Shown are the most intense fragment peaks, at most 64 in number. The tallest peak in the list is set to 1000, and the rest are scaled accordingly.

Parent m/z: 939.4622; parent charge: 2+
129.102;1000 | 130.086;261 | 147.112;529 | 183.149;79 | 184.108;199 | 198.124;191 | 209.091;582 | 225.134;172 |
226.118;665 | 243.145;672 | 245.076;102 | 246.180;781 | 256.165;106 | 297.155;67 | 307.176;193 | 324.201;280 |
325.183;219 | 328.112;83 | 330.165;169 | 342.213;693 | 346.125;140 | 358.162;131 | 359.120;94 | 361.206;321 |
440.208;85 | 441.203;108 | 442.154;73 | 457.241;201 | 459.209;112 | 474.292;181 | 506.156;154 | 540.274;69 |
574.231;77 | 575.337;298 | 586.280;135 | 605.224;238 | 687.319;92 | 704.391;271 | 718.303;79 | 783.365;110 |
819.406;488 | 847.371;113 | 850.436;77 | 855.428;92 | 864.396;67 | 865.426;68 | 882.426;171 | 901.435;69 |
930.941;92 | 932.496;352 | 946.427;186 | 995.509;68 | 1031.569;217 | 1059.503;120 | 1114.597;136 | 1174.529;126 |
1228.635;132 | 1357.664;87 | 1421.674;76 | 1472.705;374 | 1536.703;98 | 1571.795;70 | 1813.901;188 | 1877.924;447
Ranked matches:
1) NKVDENM[+15.9949]VIDETLDVK: near certain
Error: +0.6 ppm; Cleavages seen: 14 of 15; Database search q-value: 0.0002; Observed mass: 1876.910 Da; Order not fixed by the main ion series: N6-M7
Assigned peaks:
y1-H2O 129.102
y2 246.180
b3 342.213
b2 243.145
b2-NH3 226.118
y1 147.112
y7 819.406
y13-CH4SO 1472.705
y8 932.496
y3 361.206
y5 575.337
b3-H2O 324.201
y6 704.391
y1-NH3 130.086
b3-NH3 325.183
y9 1031.569
b4 457.241
b8 946.427
y4 474.292
b2-H2O 225.134
y15++ 882.426
internal TLD 330.165
internal DENM[+15.9949] 506.156
internal DET 346.125
y10-CH4SO 1114.597
b5 586.280
y11-CH4SO 1228.635
internal IDE 358.162
b10 1174.529
b9 1059.503
b7 847.371
internal IDET 459.209
b7-CH4SO 783.365
internal DE 245.076
y13 1536.703
internal DEN 359.120
prec-NH3++ 930.941
b4-NH3 440.208
internal DET-H2O 328.112
y15-CH4SO++ 850.436
y12 1421.674
b9-CH4SO 995.509

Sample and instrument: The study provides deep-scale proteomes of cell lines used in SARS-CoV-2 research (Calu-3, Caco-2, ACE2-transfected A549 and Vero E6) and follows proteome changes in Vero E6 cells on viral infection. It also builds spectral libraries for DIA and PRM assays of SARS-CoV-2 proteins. Enzyme: trypsin. MS/MS acquired on Orbitrap Fusion Lumos.